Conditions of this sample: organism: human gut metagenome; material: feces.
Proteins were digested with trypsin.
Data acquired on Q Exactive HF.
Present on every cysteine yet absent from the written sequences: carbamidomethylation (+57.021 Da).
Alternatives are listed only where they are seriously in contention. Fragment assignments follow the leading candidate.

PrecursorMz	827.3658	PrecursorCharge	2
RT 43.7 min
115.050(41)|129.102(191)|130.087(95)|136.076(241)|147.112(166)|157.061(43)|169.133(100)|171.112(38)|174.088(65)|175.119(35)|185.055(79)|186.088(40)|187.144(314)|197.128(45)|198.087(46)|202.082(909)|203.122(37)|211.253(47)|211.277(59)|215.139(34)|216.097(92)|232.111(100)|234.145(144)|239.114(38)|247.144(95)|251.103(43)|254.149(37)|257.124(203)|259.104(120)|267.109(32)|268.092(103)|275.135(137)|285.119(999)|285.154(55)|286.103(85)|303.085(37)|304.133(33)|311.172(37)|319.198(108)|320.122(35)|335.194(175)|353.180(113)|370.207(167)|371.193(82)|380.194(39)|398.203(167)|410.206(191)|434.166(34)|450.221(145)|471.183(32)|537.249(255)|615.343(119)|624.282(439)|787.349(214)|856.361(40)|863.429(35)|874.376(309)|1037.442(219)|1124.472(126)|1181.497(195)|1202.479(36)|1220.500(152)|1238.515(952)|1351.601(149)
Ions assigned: 147.11 is y1, 234.15 is y2, 335.19 is y3, 450.22 is y4, 537.25 is y5, 624.28 is y6, 787.35 is y7, 874.38 is y8, 1037.44 is y9, 1124.47 is y10, 1181.50 is y11, 1238.52 is y12, 1351.60 is y13, 202.08 is b2, 129.10 is y1-18, 130.09 is y1-17, 856.36 is y8-18, 1220.50 is y12-18, 185.06 is b2-17, 285.12 is b3-18, 286.10 is b3-17, 398.20 is b4-18, 174.09 is a2, 275.14 is a3, 115.05 is internal GG, 171.11 is internal IG, 187.14 is internal TI-28, 197.13 is internal TI-18, 198.09 is internal NT-18, 215.14 is internal TI, 216.10 is internal NT, 251.10 is internal SY, 136.08 is immonium Y
Peptide candidates:
1) SNTIGGSYSYSSDTSK [0.99]
Mods: none
Molecular formula: C68H104N18O30
Monoisotopic mass: 1652.7166 Da
Mass error: +0.3 ppm
Intensity explained: 77%
Backbone bonds with an ion: 14 of 15
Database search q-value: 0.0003
Observed mass: 1652.717 Da
Stretches of unproven order: S1-N2